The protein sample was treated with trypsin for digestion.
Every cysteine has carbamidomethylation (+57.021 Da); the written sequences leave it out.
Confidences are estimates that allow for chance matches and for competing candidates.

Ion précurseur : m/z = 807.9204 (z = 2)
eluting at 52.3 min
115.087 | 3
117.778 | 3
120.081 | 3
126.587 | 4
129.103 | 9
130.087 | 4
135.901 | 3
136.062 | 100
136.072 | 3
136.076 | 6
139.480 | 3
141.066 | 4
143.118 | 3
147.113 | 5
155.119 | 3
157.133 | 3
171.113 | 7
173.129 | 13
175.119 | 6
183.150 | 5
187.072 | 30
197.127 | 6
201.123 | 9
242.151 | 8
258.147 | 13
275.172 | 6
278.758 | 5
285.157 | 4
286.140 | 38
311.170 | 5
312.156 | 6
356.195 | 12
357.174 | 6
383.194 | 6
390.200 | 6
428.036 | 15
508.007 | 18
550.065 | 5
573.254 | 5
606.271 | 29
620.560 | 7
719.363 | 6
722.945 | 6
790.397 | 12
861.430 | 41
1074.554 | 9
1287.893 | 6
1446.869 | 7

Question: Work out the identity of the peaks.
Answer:
y1 +K: 147.11
y2 +Q: 275.17
y3 +D: 390.20
y5 +SE: 606.27
y6 +L: 719.36
y7 +A: 790.40
y8 +A: 861.43
y10 +NV: 1074.55
b2 +GE: 187.07
b3 +V: 286.14
b4 +A: 357.17
y1-H2O: 129.10
y1-NH3: 130.09
a3: 258.15
int(VAA): 242.15
int(NVA): 285.16
int(NVAA): 356.20

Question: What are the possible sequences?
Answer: GEVAALNVAALSEDQK
Confidence in the match: 99%